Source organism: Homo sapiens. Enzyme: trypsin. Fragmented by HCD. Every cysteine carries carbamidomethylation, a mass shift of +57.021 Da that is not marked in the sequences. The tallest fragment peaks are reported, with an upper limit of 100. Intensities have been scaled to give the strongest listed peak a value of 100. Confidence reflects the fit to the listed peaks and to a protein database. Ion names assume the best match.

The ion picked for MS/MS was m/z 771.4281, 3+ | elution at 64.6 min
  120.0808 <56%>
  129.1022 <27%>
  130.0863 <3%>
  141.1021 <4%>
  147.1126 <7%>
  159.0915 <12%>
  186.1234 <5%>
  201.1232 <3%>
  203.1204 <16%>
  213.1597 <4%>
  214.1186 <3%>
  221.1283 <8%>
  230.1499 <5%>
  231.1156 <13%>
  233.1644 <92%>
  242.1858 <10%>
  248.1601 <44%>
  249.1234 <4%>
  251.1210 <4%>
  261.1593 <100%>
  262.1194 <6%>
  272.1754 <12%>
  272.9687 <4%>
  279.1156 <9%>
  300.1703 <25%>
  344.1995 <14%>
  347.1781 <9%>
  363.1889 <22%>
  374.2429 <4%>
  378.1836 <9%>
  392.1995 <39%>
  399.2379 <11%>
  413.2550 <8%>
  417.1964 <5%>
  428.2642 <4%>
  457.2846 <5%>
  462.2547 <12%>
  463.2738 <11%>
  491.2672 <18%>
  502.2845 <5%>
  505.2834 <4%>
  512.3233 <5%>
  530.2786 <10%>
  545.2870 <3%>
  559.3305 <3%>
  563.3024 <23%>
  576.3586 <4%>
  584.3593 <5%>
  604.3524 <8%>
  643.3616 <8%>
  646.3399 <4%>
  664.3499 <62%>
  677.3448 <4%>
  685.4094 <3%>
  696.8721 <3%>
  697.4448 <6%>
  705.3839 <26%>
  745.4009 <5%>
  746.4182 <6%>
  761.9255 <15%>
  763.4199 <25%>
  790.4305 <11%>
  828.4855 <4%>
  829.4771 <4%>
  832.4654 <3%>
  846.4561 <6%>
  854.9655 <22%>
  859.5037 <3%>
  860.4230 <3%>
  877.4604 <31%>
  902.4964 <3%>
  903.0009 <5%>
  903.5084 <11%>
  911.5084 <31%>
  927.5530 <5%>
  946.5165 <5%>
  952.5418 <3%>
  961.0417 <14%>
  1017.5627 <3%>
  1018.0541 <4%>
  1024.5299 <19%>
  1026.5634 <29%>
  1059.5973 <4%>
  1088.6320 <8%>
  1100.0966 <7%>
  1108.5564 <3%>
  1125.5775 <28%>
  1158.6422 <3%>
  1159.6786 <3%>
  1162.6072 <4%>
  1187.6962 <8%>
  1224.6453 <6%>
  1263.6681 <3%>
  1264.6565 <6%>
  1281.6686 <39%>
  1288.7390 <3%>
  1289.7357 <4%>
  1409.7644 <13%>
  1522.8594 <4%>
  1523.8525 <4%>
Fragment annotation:
147.1126: y1
248.1601: y2
363.1889: y3
462.2547: y4
563.3024: y5
664.3499: y6
763.4199: y7
877.4604: y8
1024.5299: y9
1125.5775: y10
1224.6453: y11
1281.6686: y12
1409.7644: y13
705.3839: y13²⁺
761.9255: y14²⁺
854.9655: y15²⁺
911.5084: y16²⁺
961.0417: y17²⁺
1026.5634: y18²⁺
1100.0966: y19²⁺
261.1593: b2
392.1995: b3
491.2672: b4
604.3524: b5
790.4305: b6
903.5084: b7
1088.6320: b9
1187.6962: b10
1288.7390: b11
129.1022: y1-H2O
130.0863: y1-NH3
230.1499: y2-H2O
545.2870: y5-H2O
646.3399: y6-H2O
745.4009: y7-H2O
1108.5564: y10-NH3
696.8721: y13-NH3²⁺
846.4561: y15-NH3²⁺
902.4964: y16-H2O²⁺
903.0009: y16-NH3²⁺
1017.5627: y18-H2O²⁺
1018.0541: y18-NH3²⁺
233.1644: a2
463.2738: a4
576.3586: a5
186.1234: int KG
201.1232: int VT
203.1204: int MV-CO
213.1597: int VL
214.1186: int NV
221.1283: int TF-CO
231.1156: int MV
242.1858: int LK
249.1234: int TF
251.1210: int FM-CO
262.1194: int FN
272.1754: int LW-CO
279.1156: int FM
300.1703: int LW
344.1995: int MVL
378.1836: int FMV
399.2379: int VLW
413.2550: int LWL
417.1964: int TTVD
428.2642: int WLK
512.3233: int VLWL
530.2786: int MVLW
120.0808: imm(F)
159.0915: imm(W)
1289.7357: b11 iso1
Candidates:
1. LFMVLWLKGVTFNVTTVDTK | 0.99
Modified residues: none
Theoretical neutral mass: 2311.2650 Da
Mass error: -1.1 ppm
Matched intensity: 90%
Bond coverage: 19 of 19
Taxon: Homo sapiens
Order not fixed by the main ion series: none